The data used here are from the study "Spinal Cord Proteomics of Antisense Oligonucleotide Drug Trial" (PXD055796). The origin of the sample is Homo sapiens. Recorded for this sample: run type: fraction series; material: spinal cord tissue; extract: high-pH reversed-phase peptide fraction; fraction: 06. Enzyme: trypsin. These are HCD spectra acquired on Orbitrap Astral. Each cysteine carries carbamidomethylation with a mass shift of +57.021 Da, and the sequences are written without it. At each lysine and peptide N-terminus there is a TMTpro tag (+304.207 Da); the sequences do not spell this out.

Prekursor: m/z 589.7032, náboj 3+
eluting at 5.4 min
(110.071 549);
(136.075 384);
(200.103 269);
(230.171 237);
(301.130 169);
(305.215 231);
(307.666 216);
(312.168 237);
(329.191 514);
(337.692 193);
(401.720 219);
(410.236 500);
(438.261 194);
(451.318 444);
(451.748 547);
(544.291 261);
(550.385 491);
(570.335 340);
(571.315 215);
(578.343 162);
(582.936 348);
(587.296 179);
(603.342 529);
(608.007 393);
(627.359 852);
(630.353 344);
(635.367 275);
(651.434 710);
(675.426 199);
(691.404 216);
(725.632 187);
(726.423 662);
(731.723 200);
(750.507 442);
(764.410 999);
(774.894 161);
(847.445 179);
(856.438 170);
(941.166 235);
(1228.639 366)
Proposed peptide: SAR[+0.9840]AQVVVTVK (45%)
Measured neutral mass: 1766.088 Da
Peak identities:
mz,ion
451.318,y1
550.385,y2
651.434,y3
750.507,y4
691.404,b4
410.236,b5^2
603.342,b3-NH3
337.692,b4-NH3^2
401.720,b5-NH3^2
305.215,intact tag